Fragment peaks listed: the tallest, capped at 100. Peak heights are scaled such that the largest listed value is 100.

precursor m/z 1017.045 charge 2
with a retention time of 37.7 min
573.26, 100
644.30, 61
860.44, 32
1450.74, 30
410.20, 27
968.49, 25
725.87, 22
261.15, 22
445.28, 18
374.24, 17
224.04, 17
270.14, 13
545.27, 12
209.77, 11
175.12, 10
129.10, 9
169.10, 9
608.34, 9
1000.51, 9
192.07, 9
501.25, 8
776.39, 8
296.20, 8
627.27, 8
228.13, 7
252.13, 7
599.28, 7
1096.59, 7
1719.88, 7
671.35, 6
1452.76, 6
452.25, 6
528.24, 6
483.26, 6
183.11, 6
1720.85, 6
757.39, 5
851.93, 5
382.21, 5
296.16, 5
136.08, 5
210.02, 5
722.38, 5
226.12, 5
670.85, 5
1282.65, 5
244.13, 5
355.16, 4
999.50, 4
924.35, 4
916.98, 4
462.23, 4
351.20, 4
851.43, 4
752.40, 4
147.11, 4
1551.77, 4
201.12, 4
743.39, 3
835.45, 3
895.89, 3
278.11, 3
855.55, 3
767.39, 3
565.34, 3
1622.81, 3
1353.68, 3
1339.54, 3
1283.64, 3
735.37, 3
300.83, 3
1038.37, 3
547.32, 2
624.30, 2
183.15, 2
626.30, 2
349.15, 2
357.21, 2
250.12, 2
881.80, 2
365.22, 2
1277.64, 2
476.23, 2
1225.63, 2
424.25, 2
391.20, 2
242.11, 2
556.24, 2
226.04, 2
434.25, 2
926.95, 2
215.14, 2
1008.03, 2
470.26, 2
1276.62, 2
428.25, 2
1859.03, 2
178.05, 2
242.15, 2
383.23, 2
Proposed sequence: VTLPATPAGEKPQGPLWDR (almost certain)
Calculated monoisotopic mass: 2032.0742 Da; Bonds covered: 12 of 18; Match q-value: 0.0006; Precursor neutral mass: 2032.075 Da
Annotation:
175.12: y(1)
183.11: b(2)-H2O
201.12: b(2)
226.12: int. PAG
252.13: int. PAT-H2O
270.14: int. PAT
296.20: b(3)-H2O
355.16: int. PAGE
383.23: int. TLPA
483.26: int. EKPQ
565.34: b(6)-H2O
725.87: y(13)++
743.39: y(6)
767.39: y(14)-H2O++
776.39: y(14)++
851.43: y(16)-H2O++
851.93: y(16)-NH3++
860.44: y(16)++
916.98: y(17)++
968.49: y(8)
1008.03: prec-H2O++
1096.59: y(9)
1225.63: y(10)
1282.65: y(11)
1353.68: y(12)
1450.74: y(13)
1622.81: y(15)
1719.88: y(16)

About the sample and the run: Proteolysis: trypsin. Acquisition instrument: Q Exactive HF.